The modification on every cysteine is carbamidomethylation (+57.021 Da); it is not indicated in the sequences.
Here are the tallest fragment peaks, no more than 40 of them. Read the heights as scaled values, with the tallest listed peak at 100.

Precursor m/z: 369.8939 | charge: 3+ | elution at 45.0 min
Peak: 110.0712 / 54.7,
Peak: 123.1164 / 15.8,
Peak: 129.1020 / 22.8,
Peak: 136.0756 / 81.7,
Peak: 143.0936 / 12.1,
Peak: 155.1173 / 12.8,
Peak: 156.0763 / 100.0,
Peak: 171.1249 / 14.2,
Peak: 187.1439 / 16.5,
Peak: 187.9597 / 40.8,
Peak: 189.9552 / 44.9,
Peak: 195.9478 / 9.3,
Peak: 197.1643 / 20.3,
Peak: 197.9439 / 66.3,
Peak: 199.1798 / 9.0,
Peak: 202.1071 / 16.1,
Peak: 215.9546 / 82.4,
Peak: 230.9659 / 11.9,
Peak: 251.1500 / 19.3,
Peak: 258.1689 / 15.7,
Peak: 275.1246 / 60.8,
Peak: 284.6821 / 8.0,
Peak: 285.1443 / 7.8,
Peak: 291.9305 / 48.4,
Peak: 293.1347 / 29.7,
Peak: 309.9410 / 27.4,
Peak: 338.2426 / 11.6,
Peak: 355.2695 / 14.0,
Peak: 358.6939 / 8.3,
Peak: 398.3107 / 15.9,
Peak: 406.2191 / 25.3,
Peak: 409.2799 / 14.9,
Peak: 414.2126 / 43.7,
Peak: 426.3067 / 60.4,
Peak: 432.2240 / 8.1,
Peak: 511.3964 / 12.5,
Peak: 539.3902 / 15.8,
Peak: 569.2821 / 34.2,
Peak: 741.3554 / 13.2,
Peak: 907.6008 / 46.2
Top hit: KLLAIYLHH
Chance of being right: 99%
PTMs: none
Calculated mass: 1106.6600 Da
Mass error: -0.2 ppm
Explained intensity: 50%
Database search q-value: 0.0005
From protein: FAS-associated factor 1 (FAF1, Q9UNN5)
Protein positions: 373-381
Species: Homo sapiens
Ions assigned: 110.0712 = immonium H, 136.0756 = immonium Y, 156.0763 = y1, 275.1246 = y2-H2O, 285.1443 = y4 2+, 293.1347 = y2, 338.2426 = b3-NH3, 355.2695 = b3, 398.3107 = a4, 406.2191 = y3, 409.2799 = b4-NH3, 414.2126 = int. YLH, 426.3067 = b4, 511.3964 = a5, 539.3902 = b5, 569.2821 = y4

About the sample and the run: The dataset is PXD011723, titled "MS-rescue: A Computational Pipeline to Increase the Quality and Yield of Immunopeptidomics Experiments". Sample: Homo sapiens. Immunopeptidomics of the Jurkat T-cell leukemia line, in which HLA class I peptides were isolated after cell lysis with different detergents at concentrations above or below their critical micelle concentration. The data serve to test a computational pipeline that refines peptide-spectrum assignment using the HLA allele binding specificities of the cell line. Protease treatment was omitted before the peptides were measured. The instrument was Orbitrap Fusion Lumos.